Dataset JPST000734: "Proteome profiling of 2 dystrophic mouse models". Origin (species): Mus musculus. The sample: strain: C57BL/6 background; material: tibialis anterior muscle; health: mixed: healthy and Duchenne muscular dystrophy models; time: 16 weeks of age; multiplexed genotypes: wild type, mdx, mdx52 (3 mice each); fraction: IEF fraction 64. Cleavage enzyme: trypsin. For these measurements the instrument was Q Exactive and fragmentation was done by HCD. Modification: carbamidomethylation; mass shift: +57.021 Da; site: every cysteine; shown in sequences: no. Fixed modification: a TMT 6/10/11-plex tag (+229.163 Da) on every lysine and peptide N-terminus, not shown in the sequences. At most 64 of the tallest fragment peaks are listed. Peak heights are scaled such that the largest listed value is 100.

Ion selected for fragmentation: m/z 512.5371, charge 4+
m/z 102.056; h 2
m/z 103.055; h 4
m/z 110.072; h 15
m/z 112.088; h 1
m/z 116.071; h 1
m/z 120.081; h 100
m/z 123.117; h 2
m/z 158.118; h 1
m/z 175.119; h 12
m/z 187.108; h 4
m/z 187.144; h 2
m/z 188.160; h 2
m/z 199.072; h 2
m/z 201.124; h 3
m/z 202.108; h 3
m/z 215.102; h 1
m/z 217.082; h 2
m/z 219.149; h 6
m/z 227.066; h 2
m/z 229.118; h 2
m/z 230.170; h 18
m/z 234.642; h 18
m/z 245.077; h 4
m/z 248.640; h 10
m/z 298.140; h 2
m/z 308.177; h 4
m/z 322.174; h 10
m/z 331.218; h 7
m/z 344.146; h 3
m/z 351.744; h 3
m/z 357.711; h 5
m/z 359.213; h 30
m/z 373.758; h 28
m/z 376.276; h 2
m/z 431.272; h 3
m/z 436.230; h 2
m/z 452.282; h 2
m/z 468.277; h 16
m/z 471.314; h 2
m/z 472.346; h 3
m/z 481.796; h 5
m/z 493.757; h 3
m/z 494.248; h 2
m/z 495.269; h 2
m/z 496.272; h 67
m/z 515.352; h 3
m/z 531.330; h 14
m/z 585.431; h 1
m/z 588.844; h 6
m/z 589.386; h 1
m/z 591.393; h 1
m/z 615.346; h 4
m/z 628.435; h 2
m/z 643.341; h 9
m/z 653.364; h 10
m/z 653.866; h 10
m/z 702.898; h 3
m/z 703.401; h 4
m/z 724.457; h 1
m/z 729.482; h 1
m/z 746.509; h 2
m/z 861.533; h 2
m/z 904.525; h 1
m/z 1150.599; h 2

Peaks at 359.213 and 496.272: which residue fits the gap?
Difference 137.059, in line with histidine (H) (residue mass 137.059).

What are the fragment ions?
y1: 175.119
y4: 746.509
y4²⁺: 373.758
y5: 861.533
y5²⁺: 431.272
y6²⁺: 481.796
y7²⁺: 531.330
y8²⁺: 588.844
y9²⁺: 653.364
y10²⁺: 702.898
b1: 359.213
b2: 496.272
b2²⁺: 248.640
b3: 643.341
b3²⁺: 322.174
b5²⁺: 436.230
y2-NH3: 515.352
y3-NH3: 628.435
y4-NH3: 729.482
a1: 331.218
a2: 468.277
a3: 615.346
internal-DV-CO: 187.108
internal-TD-H2O: 199.072
internal-VT: 201.124
internal-DV: 215.102
internal-TD: 217.082
internal-ED-H2O: 227.066
internal-VE: 229.118
internal-ED: 245.077
internal-VED: 344.146
imm. E: 102.056
imm. H: 110.072
imm. R-NH3: 112.088
imm. F: 120.081
cleaved tag: 230.170
y9²⁺+i: 653.866
y10²⁺+i: 703.401

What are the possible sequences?
EHFVEDVTDTLKR - 0.99

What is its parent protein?
Arf-GAP with Rho-GAP domain, ANK repeat and PH domain-containing protein 3 (Arap3, Q8R5G7), residues 966 to 978.

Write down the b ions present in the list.
b1, b2, b3 and b5.

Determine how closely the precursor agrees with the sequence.
The theoretical m/z is 512.5361, which gives an error of +2.0 ppm.

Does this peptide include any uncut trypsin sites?
1, on the C-terminal side of K12.